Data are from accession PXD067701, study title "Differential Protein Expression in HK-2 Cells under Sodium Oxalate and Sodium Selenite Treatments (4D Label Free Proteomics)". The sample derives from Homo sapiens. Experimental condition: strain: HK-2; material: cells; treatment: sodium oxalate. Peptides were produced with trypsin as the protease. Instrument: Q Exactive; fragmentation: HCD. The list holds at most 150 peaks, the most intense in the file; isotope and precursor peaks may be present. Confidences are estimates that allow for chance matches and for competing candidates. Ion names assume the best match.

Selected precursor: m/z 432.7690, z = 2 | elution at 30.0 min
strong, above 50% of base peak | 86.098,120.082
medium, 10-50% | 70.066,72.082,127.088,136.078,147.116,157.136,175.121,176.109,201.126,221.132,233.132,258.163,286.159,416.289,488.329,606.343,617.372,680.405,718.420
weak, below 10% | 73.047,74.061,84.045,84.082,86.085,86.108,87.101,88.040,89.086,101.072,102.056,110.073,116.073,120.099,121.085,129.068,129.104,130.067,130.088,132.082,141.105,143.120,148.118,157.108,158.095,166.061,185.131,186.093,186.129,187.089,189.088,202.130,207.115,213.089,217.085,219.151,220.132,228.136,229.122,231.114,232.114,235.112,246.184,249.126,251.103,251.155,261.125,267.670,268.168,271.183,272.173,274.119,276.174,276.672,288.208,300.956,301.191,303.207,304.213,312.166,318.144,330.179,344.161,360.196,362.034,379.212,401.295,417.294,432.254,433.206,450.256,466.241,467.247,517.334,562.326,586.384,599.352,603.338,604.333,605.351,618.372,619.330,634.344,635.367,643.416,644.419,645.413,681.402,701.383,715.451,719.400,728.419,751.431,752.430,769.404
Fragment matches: 147.12 = y1 | 246.18 = y2 | 303.21 = y3 | 416.29 = y4 | 517.33 = y5 | 680.41 = y6 | 751.43 = y7 | 185.13 = b2 | 562.33 = b5 | 718.42 = b7 | 129.10 = y1-H2O | 130.09 = y1-NH3 | 330.18 = b3-H2O | 157.14 = a2 | 72.08 = imm. V | 74.06 = imm. T | 84.08 = imm. K-NH3 | 86.10 = imm. L/I | 136.08 = imm. Y | 87.10 = imm. L/I isotope | 148.12 = y1 isotope | 304.21 = y3 isotope | 417.29 = y4 isotope | 681.40 = y6 isotope | 752.43 = y7 isotope
Putative peptide: LAYTLGVK (firm)
Chemical formula: C41H69N9O11 | Calculated monoisotopic mass: 863.5117 Da | Error: +13.6 ppm | Bonds covered: 7 of 7 | Measured neutral mass: 863.523 Da | Termini: one end was not made by the enzyme | Order not fixed by the main ion series: none